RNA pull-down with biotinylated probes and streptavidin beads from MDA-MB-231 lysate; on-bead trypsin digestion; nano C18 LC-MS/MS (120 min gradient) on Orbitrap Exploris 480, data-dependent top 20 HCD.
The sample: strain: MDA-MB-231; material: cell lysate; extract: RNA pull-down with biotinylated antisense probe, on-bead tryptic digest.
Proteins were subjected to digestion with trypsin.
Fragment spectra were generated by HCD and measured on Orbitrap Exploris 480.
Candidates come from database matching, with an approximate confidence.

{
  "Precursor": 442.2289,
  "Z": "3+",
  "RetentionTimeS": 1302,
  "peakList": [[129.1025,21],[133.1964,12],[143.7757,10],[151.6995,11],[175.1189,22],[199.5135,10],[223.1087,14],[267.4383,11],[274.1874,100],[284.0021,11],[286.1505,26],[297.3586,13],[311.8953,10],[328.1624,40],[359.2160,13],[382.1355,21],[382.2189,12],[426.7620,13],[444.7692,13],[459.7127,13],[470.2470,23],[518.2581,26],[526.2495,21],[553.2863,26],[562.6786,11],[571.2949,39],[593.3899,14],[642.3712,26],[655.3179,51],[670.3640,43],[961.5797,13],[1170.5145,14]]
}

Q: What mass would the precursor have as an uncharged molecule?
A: 1323.665 Da. Working: subtract the proton mass 1.00728 from the m/z, then multiply by 3.

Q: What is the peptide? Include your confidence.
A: RNAQTVHEDVR
ID confidence: very high, 99%

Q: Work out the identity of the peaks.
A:
| m/z | ion |
|---|---|
| 274.1874 | y2 |
| 655.3179 | y5 |
| 670.3640 | b6 |
| 328.1624 | y5++ |
| 571.2949 | b5 |
| 518.2581 | y4 |
| 553.2863 | b5-H2O |
| 286.1505 | b5++ |
| 642.3712 | a6 |
| 470.2470 | b4 |
| 175.1189 | y1 |
| 382.1355 | HED internal |
| 526.2495 | b9++ |

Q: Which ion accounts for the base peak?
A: Identity of m/z 274.1874: y2 - the last 2 residues (VR), charge 1+.

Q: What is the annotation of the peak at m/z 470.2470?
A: That peak, m/z 470.2470, is b4: the first 4 residues (RNAQ), charge 1+.